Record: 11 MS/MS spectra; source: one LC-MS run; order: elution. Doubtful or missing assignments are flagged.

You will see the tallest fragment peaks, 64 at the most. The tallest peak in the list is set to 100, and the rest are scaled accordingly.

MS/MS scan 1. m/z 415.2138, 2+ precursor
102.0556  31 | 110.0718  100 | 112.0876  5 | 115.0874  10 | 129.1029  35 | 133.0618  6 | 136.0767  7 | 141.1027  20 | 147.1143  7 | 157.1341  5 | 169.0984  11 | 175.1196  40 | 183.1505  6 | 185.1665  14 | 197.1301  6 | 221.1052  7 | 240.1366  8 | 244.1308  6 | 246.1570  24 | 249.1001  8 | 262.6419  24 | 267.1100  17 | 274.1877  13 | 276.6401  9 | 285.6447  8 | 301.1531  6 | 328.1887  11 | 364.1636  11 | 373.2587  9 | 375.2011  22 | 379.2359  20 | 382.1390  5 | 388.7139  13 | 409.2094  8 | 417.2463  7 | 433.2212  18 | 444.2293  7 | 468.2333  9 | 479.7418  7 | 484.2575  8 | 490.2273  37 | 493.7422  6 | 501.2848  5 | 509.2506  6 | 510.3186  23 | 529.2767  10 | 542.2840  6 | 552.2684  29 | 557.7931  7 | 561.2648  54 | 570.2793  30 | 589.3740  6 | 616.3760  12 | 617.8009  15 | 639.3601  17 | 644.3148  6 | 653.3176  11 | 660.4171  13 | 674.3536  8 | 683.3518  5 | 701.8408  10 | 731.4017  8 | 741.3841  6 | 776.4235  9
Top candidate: unknown
Neutral mass: 828.413 Da

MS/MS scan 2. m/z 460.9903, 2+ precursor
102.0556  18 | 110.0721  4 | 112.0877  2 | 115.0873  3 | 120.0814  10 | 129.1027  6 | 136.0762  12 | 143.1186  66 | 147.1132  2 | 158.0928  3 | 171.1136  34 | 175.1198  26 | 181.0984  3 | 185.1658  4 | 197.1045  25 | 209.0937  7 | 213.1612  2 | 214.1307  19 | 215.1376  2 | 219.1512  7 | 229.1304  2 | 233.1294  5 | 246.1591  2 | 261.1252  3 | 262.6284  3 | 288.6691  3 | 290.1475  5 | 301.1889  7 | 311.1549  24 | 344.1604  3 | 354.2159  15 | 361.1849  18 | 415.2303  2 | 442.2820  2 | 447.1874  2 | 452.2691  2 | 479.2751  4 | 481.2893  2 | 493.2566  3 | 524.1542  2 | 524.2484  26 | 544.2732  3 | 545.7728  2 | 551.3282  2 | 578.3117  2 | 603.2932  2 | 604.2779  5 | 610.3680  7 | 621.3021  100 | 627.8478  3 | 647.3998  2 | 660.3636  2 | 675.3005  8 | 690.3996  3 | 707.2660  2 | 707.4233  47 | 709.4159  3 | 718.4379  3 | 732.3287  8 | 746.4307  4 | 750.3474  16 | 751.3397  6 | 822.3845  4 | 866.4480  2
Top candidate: none found
Neutral mass: 919.966 Da

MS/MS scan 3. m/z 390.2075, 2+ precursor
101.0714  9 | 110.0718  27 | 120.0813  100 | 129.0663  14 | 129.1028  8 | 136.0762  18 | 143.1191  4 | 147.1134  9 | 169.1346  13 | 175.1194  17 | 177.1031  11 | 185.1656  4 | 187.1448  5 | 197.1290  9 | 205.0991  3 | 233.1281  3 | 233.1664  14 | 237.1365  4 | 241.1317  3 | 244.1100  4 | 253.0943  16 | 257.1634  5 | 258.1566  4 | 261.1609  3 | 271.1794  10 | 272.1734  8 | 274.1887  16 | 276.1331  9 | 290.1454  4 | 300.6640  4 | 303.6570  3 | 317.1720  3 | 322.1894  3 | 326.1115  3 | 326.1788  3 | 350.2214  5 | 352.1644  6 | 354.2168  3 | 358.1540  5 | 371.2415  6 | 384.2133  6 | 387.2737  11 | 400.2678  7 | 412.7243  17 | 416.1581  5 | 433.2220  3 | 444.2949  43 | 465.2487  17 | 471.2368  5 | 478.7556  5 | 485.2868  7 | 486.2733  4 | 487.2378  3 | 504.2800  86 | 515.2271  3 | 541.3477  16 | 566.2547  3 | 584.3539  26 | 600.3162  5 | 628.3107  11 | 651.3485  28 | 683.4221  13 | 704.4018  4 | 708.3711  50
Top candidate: unassigned
Neutral mass: 778.400 Da
A peptide near this m/z would explain some peaks: IVHDYPGLVR, charge 3, m/z 390.22; its peaks: y1 175.1194, y2 274.1887, b3 350.2214, y3 387.2737, y4 444.2949, b4 465.2487, y5 541.3477, b5 628.3107

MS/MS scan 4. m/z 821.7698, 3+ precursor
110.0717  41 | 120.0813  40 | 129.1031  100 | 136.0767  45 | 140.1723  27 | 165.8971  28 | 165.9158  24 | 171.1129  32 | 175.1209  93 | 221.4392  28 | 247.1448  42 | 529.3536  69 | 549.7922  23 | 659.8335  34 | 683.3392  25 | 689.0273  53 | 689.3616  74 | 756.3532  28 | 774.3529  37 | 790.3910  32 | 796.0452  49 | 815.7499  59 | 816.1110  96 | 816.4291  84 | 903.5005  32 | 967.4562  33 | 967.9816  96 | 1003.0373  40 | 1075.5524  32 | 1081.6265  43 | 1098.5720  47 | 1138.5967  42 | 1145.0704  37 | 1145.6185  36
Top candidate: not identified
Neutral mass: 2462.288 Da

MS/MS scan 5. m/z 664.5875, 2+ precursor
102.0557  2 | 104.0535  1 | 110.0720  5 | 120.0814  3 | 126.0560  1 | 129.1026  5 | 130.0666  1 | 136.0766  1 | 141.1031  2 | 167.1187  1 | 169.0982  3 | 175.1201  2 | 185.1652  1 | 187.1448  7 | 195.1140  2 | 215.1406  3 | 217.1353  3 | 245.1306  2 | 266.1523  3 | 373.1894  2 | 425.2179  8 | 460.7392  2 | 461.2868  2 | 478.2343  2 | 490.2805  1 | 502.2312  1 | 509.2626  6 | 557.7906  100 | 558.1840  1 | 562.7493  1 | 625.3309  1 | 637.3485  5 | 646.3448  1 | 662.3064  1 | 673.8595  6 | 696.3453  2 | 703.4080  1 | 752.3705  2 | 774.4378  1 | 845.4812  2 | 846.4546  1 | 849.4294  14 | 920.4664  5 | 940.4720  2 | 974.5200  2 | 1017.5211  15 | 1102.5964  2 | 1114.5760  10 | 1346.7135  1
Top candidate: none found
Neutral mass: 1327.160 Da
A peptide near this m/z would explain some peaks: TLPPAPDFAPFR, charge 2, m/z 664.86; its peaks: y1 175.1201, b2 215.1406, y4 490.2805, y5 637.3485, y6 752.3705, y7 849.4294, y8 920.4664, y9 1017.5211

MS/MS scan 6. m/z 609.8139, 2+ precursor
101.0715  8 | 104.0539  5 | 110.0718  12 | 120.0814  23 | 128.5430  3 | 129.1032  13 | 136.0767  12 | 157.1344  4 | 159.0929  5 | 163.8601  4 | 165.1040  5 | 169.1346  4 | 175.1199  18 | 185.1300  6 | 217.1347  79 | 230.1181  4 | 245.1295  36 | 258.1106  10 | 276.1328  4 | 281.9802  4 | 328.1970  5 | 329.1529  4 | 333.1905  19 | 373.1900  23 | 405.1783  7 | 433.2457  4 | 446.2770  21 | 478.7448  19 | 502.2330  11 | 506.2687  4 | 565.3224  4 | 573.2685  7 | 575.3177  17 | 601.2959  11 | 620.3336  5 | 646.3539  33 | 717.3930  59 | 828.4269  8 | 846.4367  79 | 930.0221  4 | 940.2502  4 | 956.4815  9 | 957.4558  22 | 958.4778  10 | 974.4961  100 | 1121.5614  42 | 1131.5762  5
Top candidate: none found
Neutral mass: 1217.613 Da

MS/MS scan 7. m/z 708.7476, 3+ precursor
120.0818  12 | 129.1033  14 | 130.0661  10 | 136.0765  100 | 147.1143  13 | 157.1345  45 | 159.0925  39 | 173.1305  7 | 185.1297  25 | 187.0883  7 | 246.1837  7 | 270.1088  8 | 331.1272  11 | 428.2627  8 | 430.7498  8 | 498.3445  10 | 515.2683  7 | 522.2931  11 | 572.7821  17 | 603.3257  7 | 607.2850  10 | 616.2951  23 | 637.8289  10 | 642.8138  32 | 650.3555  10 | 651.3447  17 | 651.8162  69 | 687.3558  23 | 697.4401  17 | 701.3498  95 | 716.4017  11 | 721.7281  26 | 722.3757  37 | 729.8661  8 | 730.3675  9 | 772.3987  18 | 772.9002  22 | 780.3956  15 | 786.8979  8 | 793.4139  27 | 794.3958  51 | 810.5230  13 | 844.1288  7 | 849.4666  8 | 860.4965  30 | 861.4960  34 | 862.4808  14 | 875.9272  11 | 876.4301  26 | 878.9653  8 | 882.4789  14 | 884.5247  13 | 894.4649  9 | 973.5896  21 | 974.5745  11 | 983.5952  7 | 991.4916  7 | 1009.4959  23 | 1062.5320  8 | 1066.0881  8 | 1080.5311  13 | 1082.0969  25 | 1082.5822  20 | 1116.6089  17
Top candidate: IQPIGQDLYLVDK[Acetyl]TPLLR (prob. 0.30)
Neutral mass: 2123.221 Da
Fragment annotation:
ion	m/z
imm Y	136.0765
y4	498.3445
b15^2	862.4808
y7	884.5247
y8	983.5952

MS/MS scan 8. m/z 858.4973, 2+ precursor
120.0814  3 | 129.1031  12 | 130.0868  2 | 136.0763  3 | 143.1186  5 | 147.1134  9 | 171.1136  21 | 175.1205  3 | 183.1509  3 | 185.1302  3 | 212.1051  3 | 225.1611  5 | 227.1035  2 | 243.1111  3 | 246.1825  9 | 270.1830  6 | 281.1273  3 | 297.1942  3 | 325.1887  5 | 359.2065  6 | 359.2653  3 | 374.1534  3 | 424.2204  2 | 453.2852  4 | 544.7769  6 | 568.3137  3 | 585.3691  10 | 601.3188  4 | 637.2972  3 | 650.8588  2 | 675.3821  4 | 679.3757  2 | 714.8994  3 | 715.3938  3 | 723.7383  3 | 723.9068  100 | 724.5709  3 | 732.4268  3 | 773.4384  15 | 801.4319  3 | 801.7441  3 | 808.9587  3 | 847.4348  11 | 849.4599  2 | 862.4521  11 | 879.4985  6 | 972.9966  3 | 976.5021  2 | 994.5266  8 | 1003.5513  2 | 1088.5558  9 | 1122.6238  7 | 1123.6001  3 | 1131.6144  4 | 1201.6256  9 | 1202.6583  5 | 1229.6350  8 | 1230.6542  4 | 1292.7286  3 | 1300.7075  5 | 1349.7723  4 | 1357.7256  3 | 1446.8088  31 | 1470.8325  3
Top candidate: unknown
Neutral mass: 1714.980 Da

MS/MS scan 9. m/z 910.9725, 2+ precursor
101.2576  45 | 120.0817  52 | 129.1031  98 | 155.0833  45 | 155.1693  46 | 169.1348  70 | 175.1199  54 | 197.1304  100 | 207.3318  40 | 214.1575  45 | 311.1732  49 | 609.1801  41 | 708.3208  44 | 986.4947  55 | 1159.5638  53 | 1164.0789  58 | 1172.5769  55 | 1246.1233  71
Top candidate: unknown
Neutral mass: 1819.930 Da

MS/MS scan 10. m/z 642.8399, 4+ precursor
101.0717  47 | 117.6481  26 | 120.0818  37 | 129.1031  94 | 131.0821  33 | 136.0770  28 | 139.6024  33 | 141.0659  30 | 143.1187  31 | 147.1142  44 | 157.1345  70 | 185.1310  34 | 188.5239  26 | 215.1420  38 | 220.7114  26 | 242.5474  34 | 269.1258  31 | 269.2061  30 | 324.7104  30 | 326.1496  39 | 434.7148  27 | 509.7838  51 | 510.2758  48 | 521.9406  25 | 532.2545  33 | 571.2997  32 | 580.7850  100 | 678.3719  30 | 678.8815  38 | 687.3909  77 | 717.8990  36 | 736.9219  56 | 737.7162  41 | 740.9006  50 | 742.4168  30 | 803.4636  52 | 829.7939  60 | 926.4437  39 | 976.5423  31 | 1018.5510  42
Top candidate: no peptide assigned
Neutral mass: 2567.330 Da

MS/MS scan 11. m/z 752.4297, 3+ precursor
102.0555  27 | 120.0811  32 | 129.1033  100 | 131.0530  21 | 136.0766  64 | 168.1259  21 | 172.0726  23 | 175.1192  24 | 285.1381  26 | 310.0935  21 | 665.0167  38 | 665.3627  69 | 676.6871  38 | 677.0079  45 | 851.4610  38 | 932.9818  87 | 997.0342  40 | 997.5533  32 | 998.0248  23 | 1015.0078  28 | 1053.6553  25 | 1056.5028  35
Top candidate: no confident match
Neutral mass: 2254.267 Da

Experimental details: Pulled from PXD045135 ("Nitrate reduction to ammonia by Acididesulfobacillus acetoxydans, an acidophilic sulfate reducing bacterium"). Sampled organism(s): Acididesulfobacillus acetoxydans. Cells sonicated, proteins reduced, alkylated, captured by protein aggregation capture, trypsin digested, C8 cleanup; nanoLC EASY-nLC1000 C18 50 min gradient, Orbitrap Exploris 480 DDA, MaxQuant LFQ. Experimental condition: strain: DSM 29876; material: cells; medium: anoxic basal medium with glycerol and yeast extract; time: mid-exponential phase; treatment: nitrate as electron acceptor (20 mM nitrate). The protease here was trypsin. Instrument and fragmentation method: Orbitrap Exploris 480, HCD.